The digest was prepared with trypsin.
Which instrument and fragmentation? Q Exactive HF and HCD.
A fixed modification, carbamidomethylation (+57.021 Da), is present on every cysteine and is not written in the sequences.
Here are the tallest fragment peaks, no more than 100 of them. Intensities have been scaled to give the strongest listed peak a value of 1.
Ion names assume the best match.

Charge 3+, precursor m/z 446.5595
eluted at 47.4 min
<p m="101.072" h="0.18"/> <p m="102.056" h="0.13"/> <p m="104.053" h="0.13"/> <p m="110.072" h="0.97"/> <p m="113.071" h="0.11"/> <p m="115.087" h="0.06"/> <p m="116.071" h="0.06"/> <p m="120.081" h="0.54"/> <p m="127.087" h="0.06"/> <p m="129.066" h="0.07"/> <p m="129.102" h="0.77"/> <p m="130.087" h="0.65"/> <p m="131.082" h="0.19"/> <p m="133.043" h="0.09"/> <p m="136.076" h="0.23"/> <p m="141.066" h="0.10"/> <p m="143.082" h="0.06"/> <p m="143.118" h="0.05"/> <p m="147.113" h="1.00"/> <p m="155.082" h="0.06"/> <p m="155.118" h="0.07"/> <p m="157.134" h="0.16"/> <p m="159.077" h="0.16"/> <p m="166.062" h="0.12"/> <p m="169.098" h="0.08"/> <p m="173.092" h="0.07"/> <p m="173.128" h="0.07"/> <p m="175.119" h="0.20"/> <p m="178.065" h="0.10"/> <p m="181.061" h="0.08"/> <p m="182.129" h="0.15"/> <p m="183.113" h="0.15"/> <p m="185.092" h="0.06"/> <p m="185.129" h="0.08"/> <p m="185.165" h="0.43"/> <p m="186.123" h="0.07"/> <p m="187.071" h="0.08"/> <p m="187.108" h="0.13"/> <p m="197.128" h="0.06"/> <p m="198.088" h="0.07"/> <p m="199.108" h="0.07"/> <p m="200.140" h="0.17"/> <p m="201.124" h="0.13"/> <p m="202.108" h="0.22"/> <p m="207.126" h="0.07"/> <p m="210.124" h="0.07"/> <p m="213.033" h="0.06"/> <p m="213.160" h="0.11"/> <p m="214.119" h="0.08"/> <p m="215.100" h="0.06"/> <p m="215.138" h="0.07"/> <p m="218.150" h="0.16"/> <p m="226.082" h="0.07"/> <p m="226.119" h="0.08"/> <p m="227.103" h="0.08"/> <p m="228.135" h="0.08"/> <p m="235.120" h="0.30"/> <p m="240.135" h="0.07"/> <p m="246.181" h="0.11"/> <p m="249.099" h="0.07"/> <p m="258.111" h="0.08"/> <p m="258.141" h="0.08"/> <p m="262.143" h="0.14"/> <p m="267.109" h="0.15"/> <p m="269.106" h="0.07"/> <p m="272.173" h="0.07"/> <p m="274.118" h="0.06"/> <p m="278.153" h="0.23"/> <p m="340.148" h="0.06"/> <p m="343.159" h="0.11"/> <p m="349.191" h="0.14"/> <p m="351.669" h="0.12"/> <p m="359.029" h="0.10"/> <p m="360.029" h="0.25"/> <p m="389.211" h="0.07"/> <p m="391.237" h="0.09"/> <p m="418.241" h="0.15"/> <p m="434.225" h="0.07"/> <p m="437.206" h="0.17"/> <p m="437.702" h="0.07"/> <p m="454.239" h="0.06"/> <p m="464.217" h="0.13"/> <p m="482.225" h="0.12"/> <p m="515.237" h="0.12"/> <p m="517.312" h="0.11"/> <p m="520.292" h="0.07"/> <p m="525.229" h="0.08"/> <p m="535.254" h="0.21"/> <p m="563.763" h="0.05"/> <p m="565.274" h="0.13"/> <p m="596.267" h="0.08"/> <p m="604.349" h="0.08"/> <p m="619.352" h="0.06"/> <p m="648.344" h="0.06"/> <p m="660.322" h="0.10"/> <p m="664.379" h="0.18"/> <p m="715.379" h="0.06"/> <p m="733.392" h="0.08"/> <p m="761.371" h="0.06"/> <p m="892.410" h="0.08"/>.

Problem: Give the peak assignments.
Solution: y1 +K = 147.113; y2 +D = 262.143; b2 +HE = 267.109; b5 +GLQ = 565.274; b6++ +H = 351.669; b8++ +FN = 482.225; y1-H2O = 129.102; y1-NH3 = 130.087; b2-H2O = 249.099; b6-NH3++ = 343.159; Imm-Q = 101.072; Imm-E = 102.056; Imm-H = 110.072; Imm-F = 120.081

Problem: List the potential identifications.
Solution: HEGLQHFNIDK
Estimated confidence: 99%